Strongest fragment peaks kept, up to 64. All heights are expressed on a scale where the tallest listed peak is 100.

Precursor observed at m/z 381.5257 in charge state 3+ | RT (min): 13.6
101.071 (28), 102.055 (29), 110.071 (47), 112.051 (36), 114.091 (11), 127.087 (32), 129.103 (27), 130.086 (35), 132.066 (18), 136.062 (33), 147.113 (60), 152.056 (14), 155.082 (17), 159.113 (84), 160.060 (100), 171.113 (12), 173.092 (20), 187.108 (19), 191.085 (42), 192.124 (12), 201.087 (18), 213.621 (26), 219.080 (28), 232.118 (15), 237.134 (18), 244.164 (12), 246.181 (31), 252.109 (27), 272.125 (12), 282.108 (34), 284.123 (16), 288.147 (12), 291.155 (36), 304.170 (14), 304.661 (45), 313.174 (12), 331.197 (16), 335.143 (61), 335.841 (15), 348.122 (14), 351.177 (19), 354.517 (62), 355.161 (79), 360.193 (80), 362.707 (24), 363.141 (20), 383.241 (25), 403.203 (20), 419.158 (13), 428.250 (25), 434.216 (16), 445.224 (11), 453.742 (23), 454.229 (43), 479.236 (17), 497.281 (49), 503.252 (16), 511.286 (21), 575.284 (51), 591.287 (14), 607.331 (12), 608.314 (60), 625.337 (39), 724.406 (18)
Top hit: M[Oxidation]AEAVQNHVK (almost certain, 99%)
Chemical formula: C47H79N15O16S
Calculated mass: 1141.5550 Da
Explained intensity: 50%
Backbone bonds with an ion: 8 of 9
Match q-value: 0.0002
Source protein: Thioredoxin reductase 2, mitochondrial (TXNRD2, Q9NNW7)
Annotation: 101.071 -> imm. Q | 102.055 -> imm. E | 110.071 -> imm. H | 129.103 -> y1-H2O | 130.086 -> y1-NH3 | 147.113 -> y1 | 155.082 -> b2-CH4SO | 191.085 -> a2 | 192.124 -> y3²⁺ | 219.080 -> b2 | 246.181 -> y2 | 272.125 -> internal AEA | 284.123 -> b3-CH4SO | 304.661 -> y5-NH3²⁺ | 313.174 -> y5²⁺ | 348.122 -> b3 | 351.177 -> internal NHV | 355.161 -> b4-CH4SO | 360.193 -> parent-CH4SO³⁺ | 362.707 -> y6²⁺ | 383.241 -> y3 | 419.158 -> b4 | 453.742 -> y8-H2O²⁺ | 454.229 -> y8-NH3²⁺ | 479.236 -> internal VQNH | 497.281 -> y4 | 608.314 -> y5-NH3 | 625.337 -> y5 | 724.406 -> y6

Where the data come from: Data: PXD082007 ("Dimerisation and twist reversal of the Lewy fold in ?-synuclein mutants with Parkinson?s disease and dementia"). This sample is of Homo sapiens origin. Recorded for this sample: material: brain; extract: sarkosyl-insoluble fraction; method: label-free LC-MS/MS, Q Exactive Plus. The peptides result from digestion with trypsin. For these spectra the fragmentation method was HCD.